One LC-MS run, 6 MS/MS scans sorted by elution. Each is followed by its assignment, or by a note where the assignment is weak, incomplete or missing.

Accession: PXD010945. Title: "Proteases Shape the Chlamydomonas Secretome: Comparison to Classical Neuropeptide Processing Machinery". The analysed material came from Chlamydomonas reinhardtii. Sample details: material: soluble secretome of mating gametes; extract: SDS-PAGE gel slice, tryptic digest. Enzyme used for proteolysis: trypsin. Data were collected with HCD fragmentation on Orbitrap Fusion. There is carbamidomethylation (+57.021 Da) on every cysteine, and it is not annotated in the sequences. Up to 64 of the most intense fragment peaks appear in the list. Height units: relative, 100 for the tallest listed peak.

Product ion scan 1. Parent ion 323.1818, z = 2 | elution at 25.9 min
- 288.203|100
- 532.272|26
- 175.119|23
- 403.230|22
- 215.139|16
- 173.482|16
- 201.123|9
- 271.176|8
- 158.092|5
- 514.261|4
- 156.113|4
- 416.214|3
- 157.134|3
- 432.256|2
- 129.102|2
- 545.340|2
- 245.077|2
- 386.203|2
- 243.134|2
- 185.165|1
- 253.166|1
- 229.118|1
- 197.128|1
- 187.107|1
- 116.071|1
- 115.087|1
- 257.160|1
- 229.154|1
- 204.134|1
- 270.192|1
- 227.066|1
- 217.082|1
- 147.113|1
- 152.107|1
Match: ALDAAGK 30%; alternatively LADAAGK 5%
These differ by one swap of neighbours.
Interpreted peaks (first sequence):
a2 157.134
y1-H2O 129.102
y2-NH3 187.107
y3-H2O 257.160
y2 204.134
y1 147.113

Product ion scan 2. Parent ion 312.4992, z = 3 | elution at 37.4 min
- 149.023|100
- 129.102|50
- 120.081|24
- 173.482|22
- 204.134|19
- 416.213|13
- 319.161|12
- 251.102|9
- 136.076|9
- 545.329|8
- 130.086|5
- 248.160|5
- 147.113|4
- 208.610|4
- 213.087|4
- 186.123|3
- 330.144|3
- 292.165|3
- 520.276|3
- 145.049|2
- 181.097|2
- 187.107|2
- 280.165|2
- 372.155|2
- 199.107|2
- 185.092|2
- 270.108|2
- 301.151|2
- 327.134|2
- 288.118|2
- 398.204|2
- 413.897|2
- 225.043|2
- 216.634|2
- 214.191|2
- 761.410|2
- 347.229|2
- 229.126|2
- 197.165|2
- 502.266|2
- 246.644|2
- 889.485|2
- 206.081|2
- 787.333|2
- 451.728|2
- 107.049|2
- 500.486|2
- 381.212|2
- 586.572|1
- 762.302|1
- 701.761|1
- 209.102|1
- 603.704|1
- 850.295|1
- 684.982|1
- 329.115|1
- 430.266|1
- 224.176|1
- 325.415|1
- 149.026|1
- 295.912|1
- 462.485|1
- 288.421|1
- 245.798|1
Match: DYKIPDGK 85%
Formula: C42H66N10O14
Interpreted peaks:
y1-H2O 129.102
y2 204.134
y4 416.213
y3 319.161
a2 251.102
Imm-Y 136.076
y1-NH3 130.086
y1 147.113
y4^2 208.610
y2-H2O 186.123
b4 520.276
y2-NH3 187.107
internal PDG 270.108
y3-H2O 301.151
y4-H2O 398.204
b4-H2O 502.266

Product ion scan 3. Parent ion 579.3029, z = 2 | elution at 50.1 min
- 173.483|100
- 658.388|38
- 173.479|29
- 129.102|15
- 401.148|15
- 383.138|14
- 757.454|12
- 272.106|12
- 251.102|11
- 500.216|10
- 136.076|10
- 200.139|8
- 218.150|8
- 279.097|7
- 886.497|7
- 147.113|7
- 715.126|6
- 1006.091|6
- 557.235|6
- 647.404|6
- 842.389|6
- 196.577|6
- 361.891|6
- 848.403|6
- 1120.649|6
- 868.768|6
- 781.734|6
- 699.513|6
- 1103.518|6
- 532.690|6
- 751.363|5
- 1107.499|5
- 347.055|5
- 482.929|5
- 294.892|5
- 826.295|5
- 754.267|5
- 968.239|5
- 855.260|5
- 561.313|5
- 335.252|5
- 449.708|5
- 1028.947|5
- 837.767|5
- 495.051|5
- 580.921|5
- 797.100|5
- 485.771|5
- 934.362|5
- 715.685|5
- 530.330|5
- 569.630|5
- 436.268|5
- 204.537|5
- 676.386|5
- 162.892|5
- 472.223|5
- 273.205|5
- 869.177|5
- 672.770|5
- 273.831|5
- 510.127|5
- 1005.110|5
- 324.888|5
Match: no peptide assigned

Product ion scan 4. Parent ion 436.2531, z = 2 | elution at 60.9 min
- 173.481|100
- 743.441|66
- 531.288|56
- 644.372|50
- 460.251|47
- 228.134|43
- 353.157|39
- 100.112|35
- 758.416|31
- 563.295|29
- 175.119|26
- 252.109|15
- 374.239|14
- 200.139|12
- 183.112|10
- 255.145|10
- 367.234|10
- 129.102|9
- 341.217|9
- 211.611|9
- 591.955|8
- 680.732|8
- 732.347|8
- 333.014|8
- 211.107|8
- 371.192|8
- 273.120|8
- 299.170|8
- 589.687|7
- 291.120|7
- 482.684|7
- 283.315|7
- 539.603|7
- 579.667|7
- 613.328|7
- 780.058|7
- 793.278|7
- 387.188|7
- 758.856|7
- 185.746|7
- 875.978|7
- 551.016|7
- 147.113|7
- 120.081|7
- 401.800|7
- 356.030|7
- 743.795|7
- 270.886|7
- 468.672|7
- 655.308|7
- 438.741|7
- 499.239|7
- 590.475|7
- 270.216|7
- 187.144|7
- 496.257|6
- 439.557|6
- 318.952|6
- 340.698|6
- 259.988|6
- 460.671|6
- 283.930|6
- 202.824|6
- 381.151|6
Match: INLAGIDR 90%
Formula: C37H66N12O12
Taxon: Chlamydomonas reinhardtii
Interpreted peaks:
y5 531.288
y6 644.372
y4 460.251
b2 228.134
y7 758.416
y1 175.119
a2 200.139
b3 341.217
b2-NH3 211.107
y2-NH3 273.120
internal NLA 299.170

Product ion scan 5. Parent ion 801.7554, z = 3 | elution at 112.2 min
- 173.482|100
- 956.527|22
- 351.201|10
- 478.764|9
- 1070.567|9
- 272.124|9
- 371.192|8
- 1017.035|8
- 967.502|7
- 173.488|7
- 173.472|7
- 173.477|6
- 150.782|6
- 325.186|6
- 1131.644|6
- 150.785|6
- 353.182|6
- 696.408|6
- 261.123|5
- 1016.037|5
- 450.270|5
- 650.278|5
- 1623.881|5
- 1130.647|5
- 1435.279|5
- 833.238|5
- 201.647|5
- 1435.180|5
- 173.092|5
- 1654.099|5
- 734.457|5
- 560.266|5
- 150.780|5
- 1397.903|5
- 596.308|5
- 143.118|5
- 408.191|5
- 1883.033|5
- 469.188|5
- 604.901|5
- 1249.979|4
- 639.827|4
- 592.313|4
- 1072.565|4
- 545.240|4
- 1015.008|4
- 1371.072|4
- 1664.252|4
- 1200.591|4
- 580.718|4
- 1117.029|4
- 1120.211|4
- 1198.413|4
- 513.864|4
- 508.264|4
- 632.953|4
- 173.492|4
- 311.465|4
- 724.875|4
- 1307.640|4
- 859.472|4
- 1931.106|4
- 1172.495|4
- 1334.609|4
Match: unknown
Some peaks fit a peptide that may have been co-isolated: EAAVVYNKEDVLNPYFVVFGK/3 at m/z 801.09, with b3 272.124, y3 351.201, b4 371.192, y4 450.270, y6 696.408, y7 859.472, y8 956.527, y9 1070.567

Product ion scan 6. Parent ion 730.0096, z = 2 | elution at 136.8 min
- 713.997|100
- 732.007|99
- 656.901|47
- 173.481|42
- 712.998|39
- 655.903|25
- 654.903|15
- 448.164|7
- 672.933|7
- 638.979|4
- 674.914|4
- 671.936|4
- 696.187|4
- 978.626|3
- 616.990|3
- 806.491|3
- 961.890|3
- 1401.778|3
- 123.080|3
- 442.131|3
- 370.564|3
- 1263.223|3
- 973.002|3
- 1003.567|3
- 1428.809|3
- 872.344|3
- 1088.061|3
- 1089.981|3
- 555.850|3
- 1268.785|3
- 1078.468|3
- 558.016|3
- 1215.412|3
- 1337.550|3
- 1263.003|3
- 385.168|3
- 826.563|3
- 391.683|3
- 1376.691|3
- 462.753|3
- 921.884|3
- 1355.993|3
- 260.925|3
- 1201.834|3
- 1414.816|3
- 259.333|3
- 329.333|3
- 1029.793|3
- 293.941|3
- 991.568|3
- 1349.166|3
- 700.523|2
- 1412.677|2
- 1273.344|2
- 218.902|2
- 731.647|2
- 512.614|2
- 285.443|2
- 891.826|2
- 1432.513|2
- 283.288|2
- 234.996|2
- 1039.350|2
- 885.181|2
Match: not identified